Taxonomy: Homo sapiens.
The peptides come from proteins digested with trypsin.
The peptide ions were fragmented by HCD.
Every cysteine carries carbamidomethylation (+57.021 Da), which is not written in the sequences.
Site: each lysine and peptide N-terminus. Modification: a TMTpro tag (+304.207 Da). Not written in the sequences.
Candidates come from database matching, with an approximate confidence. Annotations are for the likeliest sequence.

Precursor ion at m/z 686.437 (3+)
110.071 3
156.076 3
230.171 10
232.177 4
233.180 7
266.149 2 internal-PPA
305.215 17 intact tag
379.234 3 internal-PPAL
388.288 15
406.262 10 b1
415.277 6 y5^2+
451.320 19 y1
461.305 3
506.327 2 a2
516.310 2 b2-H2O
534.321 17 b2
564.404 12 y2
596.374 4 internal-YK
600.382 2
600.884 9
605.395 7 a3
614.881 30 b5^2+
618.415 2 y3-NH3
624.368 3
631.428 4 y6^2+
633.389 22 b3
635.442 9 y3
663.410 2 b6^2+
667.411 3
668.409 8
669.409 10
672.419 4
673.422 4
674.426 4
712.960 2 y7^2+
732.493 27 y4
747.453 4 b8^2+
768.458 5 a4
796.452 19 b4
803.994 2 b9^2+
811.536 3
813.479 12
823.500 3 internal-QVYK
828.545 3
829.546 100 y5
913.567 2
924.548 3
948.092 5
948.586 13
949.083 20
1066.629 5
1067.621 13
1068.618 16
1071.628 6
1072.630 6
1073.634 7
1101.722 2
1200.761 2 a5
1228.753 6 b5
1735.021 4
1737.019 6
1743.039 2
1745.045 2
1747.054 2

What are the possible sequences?
TQVYKPPALK (prob. 99%)

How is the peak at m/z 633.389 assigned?
m/z 633.389 is b3: the first 3 residues (TQV), charge 1+.

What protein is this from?
Zinc finger C2HC domain-containing protein 1A (ZC2HC1A, Q96GY0), residues 166 to 175.